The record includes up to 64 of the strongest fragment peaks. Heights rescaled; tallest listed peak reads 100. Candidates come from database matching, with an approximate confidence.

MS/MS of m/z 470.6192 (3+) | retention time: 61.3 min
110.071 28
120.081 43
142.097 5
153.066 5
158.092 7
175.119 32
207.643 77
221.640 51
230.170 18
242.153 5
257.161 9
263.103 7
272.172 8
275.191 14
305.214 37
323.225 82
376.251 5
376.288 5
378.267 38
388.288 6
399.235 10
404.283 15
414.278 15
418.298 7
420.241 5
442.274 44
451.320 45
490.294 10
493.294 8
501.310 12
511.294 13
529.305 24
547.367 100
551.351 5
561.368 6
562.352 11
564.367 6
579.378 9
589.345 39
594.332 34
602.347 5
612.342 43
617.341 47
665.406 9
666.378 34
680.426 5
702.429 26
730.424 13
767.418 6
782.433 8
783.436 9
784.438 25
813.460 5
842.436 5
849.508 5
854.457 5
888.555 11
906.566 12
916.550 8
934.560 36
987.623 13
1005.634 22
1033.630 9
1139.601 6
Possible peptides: {"RLEAFLTQK(tmtpro)": "85%"}
Elemental formula: C58[13C]7H109N15[15N]2O17
Mass error: -0.4 ppm
Share of listed intensity explained: 23%
Bond coverage: 5 of 8
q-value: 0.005
Neutral mass: 1408.836 Da
Order taken from the database: R1-E3, A4-F5
Peak annotations: 617.341 b5, 451.320 y1, 120.081 imm. F, 589.345 a5, 305.214 cleaved tag, 702.429 a6, 730.424 b6, 562.352 y2-NH3, 399.235 b3, 579.378 y2, 561.368 y2-H2O, 813.460 b7-H2O, 680.426 y3

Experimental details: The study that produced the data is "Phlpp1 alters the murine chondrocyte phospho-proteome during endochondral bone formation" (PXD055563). The material is from Mus musculus. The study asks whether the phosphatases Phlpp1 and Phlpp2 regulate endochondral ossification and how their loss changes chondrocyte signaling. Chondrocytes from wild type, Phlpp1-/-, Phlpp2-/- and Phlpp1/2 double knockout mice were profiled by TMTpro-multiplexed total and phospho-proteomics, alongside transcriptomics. Sample conditions: material: chondrocytes; extract: total protein (unenriched); fraction: 08. Protein digestion was performed with trypsin. Data acquired on Orbitrap Fusion Lumos.